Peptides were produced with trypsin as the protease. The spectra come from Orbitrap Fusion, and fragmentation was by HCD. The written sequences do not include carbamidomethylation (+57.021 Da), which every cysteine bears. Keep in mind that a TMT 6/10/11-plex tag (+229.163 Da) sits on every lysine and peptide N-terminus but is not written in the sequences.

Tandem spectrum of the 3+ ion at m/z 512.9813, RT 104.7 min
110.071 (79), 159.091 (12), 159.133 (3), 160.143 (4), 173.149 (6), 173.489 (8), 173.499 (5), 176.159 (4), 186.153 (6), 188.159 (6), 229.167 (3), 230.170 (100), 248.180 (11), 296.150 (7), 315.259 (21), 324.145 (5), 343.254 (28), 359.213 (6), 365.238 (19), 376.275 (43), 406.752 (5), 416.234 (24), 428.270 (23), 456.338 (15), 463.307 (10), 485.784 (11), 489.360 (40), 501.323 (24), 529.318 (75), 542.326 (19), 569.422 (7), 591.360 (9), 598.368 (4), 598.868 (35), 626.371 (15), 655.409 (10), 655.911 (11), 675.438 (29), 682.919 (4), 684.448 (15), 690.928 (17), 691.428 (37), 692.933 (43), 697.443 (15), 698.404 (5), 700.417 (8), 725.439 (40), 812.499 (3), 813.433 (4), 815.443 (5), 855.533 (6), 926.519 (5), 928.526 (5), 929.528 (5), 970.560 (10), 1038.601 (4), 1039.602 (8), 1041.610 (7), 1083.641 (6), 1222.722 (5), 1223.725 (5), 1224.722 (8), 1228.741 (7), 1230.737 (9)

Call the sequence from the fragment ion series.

With m/z 512.9813 and charge 3+, the precursor has a neutral mass of 1535.922 Da.

The y-ion series, read from the C-terminus, with a start of 19.018 (water plus a proton):
y1 376.275: +357.257 = K(+229.16)
y2 489.360: +113.085 = L/I
y3 675.438: +186.078 = W
y4 812.499: +137.061 = H
From the last y ion to the intact peptide (MH+): 724.43 = residues not identified by this step

b series, reading in from the N-terminus, initial value a proton (1.007):
b1 359.213: +358.206 = E with the terminal +229.16
b2 416.234: +57.021 = G
b3 529.318: +113.084 = L/I
b4 626.371: +97.053 = P
b5 725.439: +99.068 = V

Calculated mass 1535.923 Da; matched peptide EGIPVHWLK. The ladders do not distinguish L from I.

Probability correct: 0.99
Explained peaks: y1 (376.275), y2 (489.360), y3 (675.438), y4 (812.499), y4++ (406.752), b1 (359.213), b2 (416.234), b3 (529.318), b4 (626.371), b5 (725.439), a3 (501.323), a5 (697.443), imm(H) (110.071), imm(W) (159.091), intact tag (230.170)